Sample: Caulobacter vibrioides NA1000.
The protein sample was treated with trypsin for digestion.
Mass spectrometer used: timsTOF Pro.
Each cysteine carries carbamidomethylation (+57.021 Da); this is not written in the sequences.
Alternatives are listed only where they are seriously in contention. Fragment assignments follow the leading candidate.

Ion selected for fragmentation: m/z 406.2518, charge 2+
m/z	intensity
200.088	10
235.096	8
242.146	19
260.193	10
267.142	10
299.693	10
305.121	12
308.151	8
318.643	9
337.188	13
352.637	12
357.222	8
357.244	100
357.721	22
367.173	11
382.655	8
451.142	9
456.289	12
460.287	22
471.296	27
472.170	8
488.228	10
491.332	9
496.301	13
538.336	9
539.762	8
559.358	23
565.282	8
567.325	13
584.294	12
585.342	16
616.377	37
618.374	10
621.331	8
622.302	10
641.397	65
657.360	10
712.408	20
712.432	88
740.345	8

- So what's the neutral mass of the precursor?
  Computed: 810.489 Da. Method: (m/z − 1.00728) × 2.

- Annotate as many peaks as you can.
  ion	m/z
y2	260.193
y3	357.244
y4	471.296
y6	641.397
y7	712.432
b3	242.146

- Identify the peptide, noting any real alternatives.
  VAAVNPLK
Estimated confidence: good

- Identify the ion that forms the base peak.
  m/z 357.244 is assigned as y3, that is, the last 3 residues (PLK), charge 1+.

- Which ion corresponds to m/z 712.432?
  m/z 712.432 is assigned as y7, that is, the last 7 residues (AAVNPLK), charge 1+.